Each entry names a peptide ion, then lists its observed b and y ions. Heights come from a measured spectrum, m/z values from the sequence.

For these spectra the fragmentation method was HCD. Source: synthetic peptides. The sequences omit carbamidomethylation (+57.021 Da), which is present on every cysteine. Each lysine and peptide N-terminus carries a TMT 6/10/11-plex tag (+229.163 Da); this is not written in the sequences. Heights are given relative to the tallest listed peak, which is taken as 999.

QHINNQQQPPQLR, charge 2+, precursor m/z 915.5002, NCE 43
BEGIN PEAKS
(175.12; 380) [y1],
(288.20; 100) [y2],
(358.23; 999) [b1],
(482.76; 120) [b6++],
(495.29; 769) [b2],
(513.31; 130) [y4],
(546.79; 50) [b7++],
(608.37; 210) [b3],
(610.37; 729) [y5],
(722.41; 180) [b4],
(738.43; 80) [y6],
(836.46; 160) [b5],
(866.48; 120) [y7],
(964.52; 110) [b6],
(994.54; 100) [y8],
(1092.57; 140) [b7],
(1108.59; 100) [y9],
(1222.63; 190) [y10],
(1335.71; 80) [y11]
END PEAKS

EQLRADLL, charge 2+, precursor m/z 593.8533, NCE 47
BEGIN PEAKS
(132.10; 130) [y1],
(245.19; 60) [y2],
(359.21; 500) [b1],
(360.21; 50) [y3],
(378.73; 340) [b4++],
(414.25; 60) [b5++],
(414.75; 10) [y7++],
(471.76; 549) [b6++],
(487.27; 999) [b2],
(528.31; 20) [b7++],
(587.35; 60) [y5],
(600.36; 320) [b3],
(700.44; 40) [y6],
(827.49; 10) [b5],
(828.49; 80) [y7]
END PEAKS

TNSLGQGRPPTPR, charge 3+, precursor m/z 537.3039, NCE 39
BEGIN PEAKS
(175.12; 430) [y1],
(235.64; 40) [y4++],
(272.17; 270) [y2],
(284.17; 130) [y5++],
(331.22; 180) [b1],
(362.22; 20) [y6++],
(373.22; 40) [y3],
(390.73; 20) [y7++],
(445.26; 440) [b2],
(454.76; 10) [y8++],
(470.27; 260) [y4],
(483.27; 40) [y9++],
(522.29; 210) [b8++],
(532.29; 999) [b3],
(539.81; 30) [y10++],
(567.32; 989) [y5],
(570.82; 20) [b9++],
(583.33; 40) [y11++],
(619.35; 20) [b10++],
(640.35; 50) [y12++],
(645.38; 250) [b4],
(669.87; 50) [b11++],
(702.40; 260) [b5],
(780.45; 20) [y7],
(830.46; 100) [b6],
(887.48; 150) [b7],
(965.53; 40) [y9],
(1043.58; 10) [b8],
(1165.64; 20) [y11]
END PEAKS

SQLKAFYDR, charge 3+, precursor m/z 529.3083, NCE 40
BEGIN PEAKS
(175.12; 999) [y1],
(290.15; 50) [y2],
(317.20; 110) [b1],
(445.26; 210) [b2],
(453.21; 40) [y3],
(458.31; 240) [b4++],
(493.82; 250) [b5++],
(514.79; 30) [y6++],
(558.34; 110) [b3],
(567.36; 150) [b6++],
(571.33; 40) [y7++],
(600.28; 50) [y4],
(635.36; 60) [y8++],
(648.89; 30) [b7++],
(671.31; 100) [y5],
(706.40; 230) [b8++],
(1028.57; 20) [y6],
(1141.66; 20) [y7]
END PEAKS

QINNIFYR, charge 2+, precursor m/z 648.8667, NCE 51
BEGIN PEAKS
(175.12; 529) [y1],
(338.18; 120) [y2],
(358.23; 999) [b1],
(471.31; 370) [b2],
(485.25; 60) [y3],
(585.36; 500) [b3],
(598.33; 30) [y4],
(699.40; 460) [b4],
(712.38; 20) [y5],
(812.48; 10) [b5],
(826.42; 20) [y6],
(939.50; 20) [y7]
END PEAKS

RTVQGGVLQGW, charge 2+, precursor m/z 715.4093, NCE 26
BEGIN PEAKS
(205.10; 120) [y1],
(262.12; 150) [y2],
(386.27; 30) [b1],
(390.18; 80) [y3],
(414.75; 30) [b6++],
(464.28; 160) [b7++],
(503.26; 60) [y4],
(520.82; 280) [b8++],
(584.85; 999) [b9++],
(586.39; 40) [b3],
(613.36; 440) [b10++],
(714.45; 110) [b4],
(771.47; 40) [b5],
(828.49; 40) [b6],
(844.43; 20) [y8],
(927.56; 250) [b7],
(1040.64; 420) [b8],
(1168.70; 200) [b9],
(1225.72; 100) [b10]
END PEAKS

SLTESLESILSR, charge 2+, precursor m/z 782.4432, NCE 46
BEGIN PEAKS
(175.12; 969) [y1],
(262.15; 220) [y2],
(317.20; 899) [b1],
(375.24; 150) [y3],
(430.29; 410) [b2],
(488.32; 110) [y4],
(531.33; 380) [b3],
(575.35; 450) [y5],
(660.38; 739) [b4],
(704.39; 80) [y6],
(747.41; 999) [b5],
(817.48; 60) [y7],
(860.49; 340) [b6],
(904.51; 230) [y8],
(989.54; 380) [b7],
(1033.55; 80) [y9],
(1076.57; 200) [b8],
(1134.60; 90) [y10],
(1247.68; 40) [y11],
(1389.77; 60) [b11]
END PEAKS

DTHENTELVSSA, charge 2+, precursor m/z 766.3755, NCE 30
BEGIN PEAKS
(177.09; 40) [y2],
(264.12; 30) [y3],
(345.20; 20) [b1],
(464.22; 130) [b6++],
(528.74; 999) [b7++],
(583.30; 40) [b3],
(585.29; 529) [b8++],
(634.82; 80) [b9++],
(678.34; 30) [b10++],
(712.35; 40) [b4],
(826.39; 20) [b5],
(1056.48; 30) [b7],
(1169.56; 20) [b8]
END PEAKS